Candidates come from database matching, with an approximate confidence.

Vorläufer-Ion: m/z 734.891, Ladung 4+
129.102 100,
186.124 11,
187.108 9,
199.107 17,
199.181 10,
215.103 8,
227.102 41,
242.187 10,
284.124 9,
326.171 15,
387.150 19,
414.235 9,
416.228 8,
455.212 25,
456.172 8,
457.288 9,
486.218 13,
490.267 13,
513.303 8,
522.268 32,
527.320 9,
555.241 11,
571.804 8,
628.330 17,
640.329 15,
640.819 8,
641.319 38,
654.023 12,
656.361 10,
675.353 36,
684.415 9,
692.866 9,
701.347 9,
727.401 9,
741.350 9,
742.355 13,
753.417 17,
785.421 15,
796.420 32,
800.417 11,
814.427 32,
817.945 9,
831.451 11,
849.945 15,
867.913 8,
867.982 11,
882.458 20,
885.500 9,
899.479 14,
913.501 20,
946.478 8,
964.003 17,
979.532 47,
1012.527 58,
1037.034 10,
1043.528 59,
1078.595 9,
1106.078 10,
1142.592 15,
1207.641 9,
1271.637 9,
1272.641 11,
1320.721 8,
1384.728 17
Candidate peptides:
1. IKGDVDVSVPEVEGKLEVPDM[Oxidation]NIRGPK (0.99)
Modified residues: oxidation on M21
Protein: Neuroblast differentiation-associated protein AHNAK (AHNAK, Q09666)
Observed mass: 2935.535 Da
Order not shown by the fragments: I1-K2, G3-D4, G14-K15, N22-I23, R24-K27
Fragment annotation: {"129.102": "y1-H2O", "186.124": "internal KG", "187.108": "internal VS", "199.107": "b4-NH3^2+", "215.103": "internal DV", "227.102": "internal PE", "242.187": "b2", "326.171": "internal VPE", "387.150": "internal GDVD", "414.235": "b4", "416.228": "y7^2+", "455.212": "internal PEVE", "457.288": "y4", "490.267": "y9-CH4SO^2+", "513.303": "b5", "522.268": "y9^2+", "571.804": "y10^2+", "628.330": "b6", "640.329": "internal PEVEGK", "675.353": "y18^3+", "684.415": "y6", "692.866": "y12^2+", "727.401": "b7", "785.421": "y14^2+", "796.420": "b8-H2O", "814.427": "b8", "817.945": "y15-CH4SO^2+", "831.451": "y7", "849.945": "y15^2+", "885.500": "a9", "899.479": "y16^2+", "913.501": "b9", "946.478": "y8", "964.003": "y17^2+", "979.532": "y9-CH4SO", "1012.527": "y18^2+", "1043.528": "y9", "1078.595": "y10-CH4SO", "1142.592": "y10", "1207.641": "y11-CH4SO", "1271.637": "y11", "1272.641": "y11 13C", "1320.721": "y12-CH4SO", "1384.728": "y12"}

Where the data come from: The sample was obtained from Homo sapiens. The sample: clinical group: histologically normal; time: fetal; material: testis; extract: basic reversed-phase peptide fractionation; method: basic reversed-phase fractionation, LTQ Orbitrap Elite; fraction: 06. The proteins were cleaved with trypsin. MS/MS fragmentation: HCD.